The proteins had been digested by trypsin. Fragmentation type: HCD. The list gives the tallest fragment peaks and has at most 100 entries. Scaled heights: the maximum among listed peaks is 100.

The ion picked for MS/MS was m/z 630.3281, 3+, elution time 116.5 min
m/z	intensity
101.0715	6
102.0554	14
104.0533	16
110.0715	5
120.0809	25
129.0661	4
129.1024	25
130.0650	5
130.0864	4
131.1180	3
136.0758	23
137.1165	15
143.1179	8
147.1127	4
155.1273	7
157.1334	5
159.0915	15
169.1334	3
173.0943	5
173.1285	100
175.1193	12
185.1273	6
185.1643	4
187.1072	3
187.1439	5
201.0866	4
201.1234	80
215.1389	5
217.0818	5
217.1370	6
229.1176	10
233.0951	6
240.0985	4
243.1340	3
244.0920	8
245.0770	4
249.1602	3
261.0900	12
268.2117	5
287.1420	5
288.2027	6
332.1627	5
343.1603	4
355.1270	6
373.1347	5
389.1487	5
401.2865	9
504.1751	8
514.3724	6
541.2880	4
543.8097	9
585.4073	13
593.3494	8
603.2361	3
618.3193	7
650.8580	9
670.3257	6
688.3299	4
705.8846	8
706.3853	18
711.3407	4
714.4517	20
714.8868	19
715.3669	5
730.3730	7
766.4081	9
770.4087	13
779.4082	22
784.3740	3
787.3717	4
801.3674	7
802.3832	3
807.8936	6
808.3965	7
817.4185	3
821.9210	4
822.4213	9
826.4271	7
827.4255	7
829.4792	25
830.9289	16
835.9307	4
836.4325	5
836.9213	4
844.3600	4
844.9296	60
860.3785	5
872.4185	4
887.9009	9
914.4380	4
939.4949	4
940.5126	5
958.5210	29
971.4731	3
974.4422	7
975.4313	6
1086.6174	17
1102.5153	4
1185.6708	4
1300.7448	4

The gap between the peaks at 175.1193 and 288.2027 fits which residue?
The distance between the peaks is 113.0834, which fits the residue mass of leucine or isoleucine (L/I), 113.0841.

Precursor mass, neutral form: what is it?
Using (m/z − 1.00728) × 3, the mass is 1887.962 Da.

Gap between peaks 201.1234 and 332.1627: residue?
Gap of 131.0393 observed, consistent with residue mass 131.0405 for methionine (M).

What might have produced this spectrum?
SLMEQDVKEN[Deamidated]EALLLR, firm

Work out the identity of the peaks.
175.1193 y1
288.2027 y2
401.2865 y3
514.3724 y4
585.4073 y5
714.4517 y6
829.4792 y7
958.5210 y8
1086.6174 y9
543.8097 y9(2+)
1185.6708 y10
593.3494 y10(2+)
650.8580 y11(2+)
714.8868 y12(2+)
779.4082 y13(2+)
844.9296 y14(2+)
201.1234 b2
332.1627 b3
940.5126 y8-H2O
705.8846 y12-H2O(2+)
770.4087 y13-H2O(2+)
835.9307 y14-H2O(2+)
914.4380 b8-NH3
173.1285 a2
157.1334 internal-AL-CO
185.1273 internal-AL
201.0866 internal-EA
217.0818 internal-EN[Deamidated]-CO
233.0951 internal-ME-CO
244.0920 internal-QD
245.0770 internal-EN[Deamidated]
261.0900 internal-ME
343.1603 internal-QDV
355.1270 internal-EQD-H2O
373.1347 internal-EQD
389.1487 internal-MEQ
504.1751 internal-MEQD
101.0715 imm Q
102.0554 imm E
104.0533 imm M
836.4325 y14-H2O(2+) M+1

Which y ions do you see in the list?
y1, y2, y3, y4, y5, y6, y7, y8, y9, y10, y11, y12, y13 and y14.

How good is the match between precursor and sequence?
A theoretical m/z of 630.3277 puts the error at +0.7 ppm.